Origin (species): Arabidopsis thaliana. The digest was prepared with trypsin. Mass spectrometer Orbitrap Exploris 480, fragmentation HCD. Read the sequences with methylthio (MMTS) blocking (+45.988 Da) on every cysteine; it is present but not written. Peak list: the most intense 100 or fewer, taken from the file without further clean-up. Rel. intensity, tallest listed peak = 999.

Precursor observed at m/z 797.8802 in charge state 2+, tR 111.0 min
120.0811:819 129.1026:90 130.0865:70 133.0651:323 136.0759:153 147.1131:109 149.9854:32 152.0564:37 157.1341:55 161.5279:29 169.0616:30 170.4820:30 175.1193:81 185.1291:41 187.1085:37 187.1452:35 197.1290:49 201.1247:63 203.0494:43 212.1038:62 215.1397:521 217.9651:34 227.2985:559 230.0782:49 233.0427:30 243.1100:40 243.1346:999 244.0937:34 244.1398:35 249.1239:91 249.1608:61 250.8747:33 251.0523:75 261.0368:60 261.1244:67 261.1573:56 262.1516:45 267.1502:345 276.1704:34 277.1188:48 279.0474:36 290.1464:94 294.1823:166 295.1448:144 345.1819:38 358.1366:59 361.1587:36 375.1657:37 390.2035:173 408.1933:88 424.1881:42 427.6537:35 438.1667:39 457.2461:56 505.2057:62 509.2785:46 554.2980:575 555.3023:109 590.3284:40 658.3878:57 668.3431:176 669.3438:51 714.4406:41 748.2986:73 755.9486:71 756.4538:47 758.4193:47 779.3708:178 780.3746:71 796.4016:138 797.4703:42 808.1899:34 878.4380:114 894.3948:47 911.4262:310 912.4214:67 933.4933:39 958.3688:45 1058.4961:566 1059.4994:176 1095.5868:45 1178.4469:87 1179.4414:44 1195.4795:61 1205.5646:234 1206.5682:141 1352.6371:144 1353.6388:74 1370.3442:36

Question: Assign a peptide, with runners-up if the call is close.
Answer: LEFFFDQNPYFK, 0.99

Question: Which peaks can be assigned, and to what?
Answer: [(120.0811, "imm(F)"), (129.1026, "y1-H2O+"), (130.0865, "y1-NH3+"), (136.0759, "imm(Y)"), (147.1131, "y1+"), (212.1038, "int(NP)"), (215.1397, "a2+"), (243.1100, "int(QN)"), (243.1346, "b2+"), (244.0937, "int(DQ)"), (244.1398, "b2+ M+1"), (249.1239, "int(EF-CO)"), (261.1244, "int(PY)"), (267.1502, "int(FF-CO)"), (276.1704, "y2-H2O+"), (277.1188, "int(EF)"), (294.1823, "y2+"), (295.1448, "int(FF)"), (358.1366, "int(DQN)"), (375.1657, "int(NPY)"), (390.2035, "b3+"), (408.1933, "int(PYF)"), (424.1881, "int(EFF)"), (457.2461, "y3+"), (505.2057, "int(FDQN)"), (554.2980, "y4+"), (555.3023, "y4+ M+1"), (668.3431, "y5+"), (669.3438, "y5+ M+1"), (779.3708, "y6-NH3+"), (780.3746, "y6-NH3+ M+1"), (894.3948, "y7-NH3+"), (911.4262, "y7+"), (912.4214, "y7+ M+1"), (1058.4961, "y8+"), (1059.4994, "y8+ M+1"), (1205.5646, "y9+"), (1206.5682, "y9+ M+1"), (1352.6371, "y10+"), (1353.6388, "y10+ M+1")]

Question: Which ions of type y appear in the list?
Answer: y1, y2, y3, y4, y5, y7, y8, y9 and y10.